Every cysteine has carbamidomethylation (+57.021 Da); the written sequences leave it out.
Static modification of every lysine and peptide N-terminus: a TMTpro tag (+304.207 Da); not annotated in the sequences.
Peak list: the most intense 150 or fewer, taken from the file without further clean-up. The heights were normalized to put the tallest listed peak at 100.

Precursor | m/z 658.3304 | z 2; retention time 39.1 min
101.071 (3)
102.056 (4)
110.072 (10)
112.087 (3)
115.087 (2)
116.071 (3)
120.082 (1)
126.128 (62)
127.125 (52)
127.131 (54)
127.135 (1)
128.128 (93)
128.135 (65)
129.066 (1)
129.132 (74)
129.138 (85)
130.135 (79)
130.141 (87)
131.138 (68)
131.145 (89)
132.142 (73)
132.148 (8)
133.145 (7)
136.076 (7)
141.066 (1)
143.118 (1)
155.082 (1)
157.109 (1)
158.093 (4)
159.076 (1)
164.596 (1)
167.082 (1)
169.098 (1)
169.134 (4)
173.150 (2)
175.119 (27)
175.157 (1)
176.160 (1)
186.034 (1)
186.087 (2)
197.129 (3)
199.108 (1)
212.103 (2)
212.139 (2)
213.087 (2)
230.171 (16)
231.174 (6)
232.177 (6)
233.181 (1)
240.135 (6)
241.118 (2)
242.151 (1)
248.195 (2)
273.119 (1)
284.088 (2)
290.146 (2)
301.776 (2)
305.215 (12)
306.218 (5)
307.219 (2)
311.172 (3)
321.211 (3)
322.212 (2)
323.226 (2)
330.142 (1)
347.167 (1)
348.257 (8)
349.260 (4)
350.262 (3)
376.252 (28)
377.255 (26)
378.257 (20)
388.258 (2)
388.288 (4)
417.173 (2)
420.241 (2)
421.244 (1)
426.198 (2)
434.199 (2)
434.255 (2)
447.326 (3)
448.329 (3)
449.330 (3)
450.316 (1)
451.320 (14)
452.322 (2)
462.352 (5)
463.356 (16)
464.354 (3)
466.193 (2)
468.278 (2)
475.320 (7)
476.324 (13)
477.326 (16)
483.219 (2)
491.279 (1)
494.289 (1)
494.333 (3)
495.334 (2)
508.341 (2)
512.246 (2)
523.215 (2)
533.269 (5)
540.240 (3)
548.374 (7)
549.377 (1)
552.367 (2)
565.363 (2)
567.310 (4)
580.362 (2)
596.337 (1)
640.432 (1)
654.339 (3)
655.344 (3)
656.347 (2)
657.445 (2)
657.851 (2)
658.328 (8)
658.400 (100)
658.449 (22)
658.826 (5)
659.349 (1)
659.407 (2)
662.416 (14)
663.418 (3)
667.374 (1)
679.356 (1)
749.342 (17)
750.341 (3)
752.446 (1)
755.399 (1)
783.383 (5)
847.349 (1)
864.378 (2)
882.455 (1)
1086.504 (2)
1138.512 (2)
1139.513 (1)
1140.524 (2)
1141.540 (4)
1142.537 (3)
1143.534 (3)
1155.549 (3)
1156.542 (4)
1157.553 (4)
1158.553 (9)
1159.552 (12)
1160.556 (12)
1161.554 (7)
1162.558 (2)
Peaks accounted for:
mz,ion
175.119,y1
290.146,y2
347.167,y3
434.199,y4
533.269,y5
749.342,y7
864.378,y8
567.310,b2
654.339,b3
783.383,b4
882.455,b5
1141.540,b8
157.109,y1-H2O
158.093,y1-NH3
273.119,y2-NH3
330.142,y3-NH3
417.173,y4-NH3
847.349,y8-NH3
658.328,p++
102.056,E immonium
112.087,R-NH3 immonium
120.082,F immonium
305.215,tag ion
126.128,reporter ion
127.125,reporter ion
127.131,reporter ion
127.135,reporter ion
128.128,reporter ion
128.135,reporter ion
129.132,reporter ion
129.138,reporter ion
130.135,reporter ion
130.141,reporter ion
131.138,reporter ion
131.145,reporter ion
132.142,reporter ion
132.148,reporter ion
133.145,reporter ion
306.218,tag ion isotope
307.219,tag ion 2nd isotope
658.826,p++ isotope
750.341,y7 isotope
1142.537,b8 isotope
1143.534,b8 2nd isotope
Top candidate: FDSEVSGDR
How sure: fairly confident
Modified residues: only the fixed ones
Formula: C49[13C]7H87N13[15N]2O21
Calculated mass: 1314.6376 Da
Matched intensity: 65%
Bond coverage: 8 of 8
Measured neutral mass: 1314.646 Da

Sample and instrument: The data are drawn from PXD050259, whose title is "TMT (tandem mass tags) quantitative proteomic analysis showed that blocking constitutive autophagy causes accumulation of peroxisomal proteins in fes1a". Source organism: Arabidopsis thaliana. Recorded for this sample: material: seedlings; medium: MS solid medium. Enzymatic digestion was performed using trypsin. Peptides were fragmented with HCD and the spectra were recorded on Q Exactive HF.